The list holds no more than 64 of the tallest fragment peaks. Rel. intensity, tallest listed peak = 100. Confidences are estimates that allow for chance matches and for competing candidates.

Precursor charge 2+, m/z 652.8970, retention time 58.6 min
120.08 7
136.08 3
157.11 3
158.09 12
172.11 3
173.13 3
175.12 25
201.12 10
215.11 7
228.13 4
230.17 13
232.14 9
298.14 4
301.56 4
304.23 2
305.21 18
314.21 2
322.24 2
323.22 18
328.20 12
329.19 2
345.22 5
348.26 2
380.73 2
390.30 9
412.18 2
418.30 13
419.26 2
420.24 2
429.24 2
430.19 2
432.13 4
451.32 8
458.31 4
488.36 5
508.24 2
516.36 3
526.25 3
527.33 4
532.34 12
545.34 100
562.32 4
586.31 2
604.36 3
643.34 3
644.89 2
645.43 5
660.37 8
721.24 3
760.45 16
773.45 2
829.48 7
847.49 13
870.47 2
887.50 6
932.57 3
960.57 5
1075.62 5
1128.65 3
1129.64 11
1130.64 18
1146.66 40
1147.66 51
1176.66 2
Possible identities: {"(+304.21)-LNLDSIIGR": "very strong"}
Modified residues: a TMTpro tag on the N-terminus
Molecular formula: C51[13C]7H102N14[15N]2O17
Monoisotopic mass: 1303.7784 Da
Error: +0.8 ppm
Bond coverage: 8 of 8
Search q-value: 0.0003
Protein: Serine/threonine-protein phosphatase PP1-alpha catalytic subunit (Ppp1ca, P62138)
Residues: 7-15
Stretches of unproven order: none
Peak labels:
- 157.11: y1-18
- 158.09: y1-17
- 173.13: int(SI-28)
- 175.12: y1
- 201.12: int(SI)
- 215.11: y2-17
- 228.13: int(NL)
- 232.14: y2
- 305.21: cleaved tag
- 314.21: int(SII)
- 328.20: y3-17
- 345.22: y3
- 390.30: a1
- 418.30: b1
- 429.24: int(LDSI)
- 430.19: int(NLDS)
- 458.31: y4
- 527.33: y5-18
- 532.34: b2
- 545.34: y5
- 643.34: y6-17
- 645.43: b3
- 660.37: y6
- 760.45: b4
- 773.45: y7
- 829.48: b5-18
- 847.49: b5
- 870.47: y8-17
- 887.50: y8
- 932.57: a6
- 960.57: b6

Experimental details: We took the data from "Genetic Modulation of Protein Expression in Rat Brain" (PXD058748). Source organism: Rattus norvegicus. Sample details: material: whole brain. The proteins underwent trypsin digestion. Fragmentation was carried out by HCD, with Orbitrap Fusion as the instrument.